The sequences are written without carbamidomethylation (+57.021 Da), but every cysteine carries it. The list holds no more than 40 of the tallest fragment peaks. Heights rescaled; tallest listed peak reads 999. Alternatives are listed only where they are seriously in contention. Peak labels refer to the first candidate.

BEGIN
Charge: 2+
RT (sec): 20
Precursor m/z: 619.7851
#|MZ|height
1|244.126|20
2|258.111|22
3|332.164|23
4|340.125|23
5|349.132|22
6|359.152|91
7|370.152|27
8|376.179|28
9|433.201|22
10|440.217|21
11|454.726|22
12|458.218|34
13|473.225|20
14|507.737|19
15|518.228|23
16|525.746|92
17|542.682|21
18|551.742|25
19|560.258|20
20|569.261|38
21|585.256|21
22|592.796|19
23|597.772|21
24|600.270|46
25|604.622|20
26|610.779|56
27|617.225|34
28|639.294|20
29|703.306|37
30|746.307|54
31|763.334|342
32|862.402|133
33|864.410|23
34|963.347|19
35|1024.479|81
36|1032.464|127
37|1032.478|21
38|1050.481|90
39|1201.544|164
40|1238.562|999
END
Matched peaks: y3 = 376.179; y5 = 600.270; y6 = 763.334; y7 = 862.402; y9 = 1050.481; y9++ = 525.746; y10++ = 569.261; b6 = 639.294; y2-NH3 = 244.126; y6-NH3 = 746.307; y8-H2O++ = 473.225; y9-H2O = 1032.478; y10-H2O++ = 560.258; b3-H2O = 258.111; b4-H2O = 359.152; b5-H2O = 458.218; precursor-H2O++ = 610.779; precursor = 1238.562; internal-SHD = 340.125
Match: TSSTVYSHDNK
Conf.: high, 99%
Other contenders: n/a
Cleavages seen: 6 of 10
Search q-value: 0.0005
Protein match: Serine/threonine-protein kinase VPS15 (VPS15, P22219)
Residues: 832-842
Neutral mass: 1237.556 Da

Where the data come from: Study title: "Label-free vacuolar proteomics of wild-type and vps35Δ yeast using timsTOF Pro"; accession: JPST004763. The biological source of the sample is Saccharomyces cerevisiae. The sample: strain: BY4741; material: isolated vacuoles; genotype: wild type; time: stationary phase. The protease here was trypsin. Acquisition instrument: timsTOF Pro.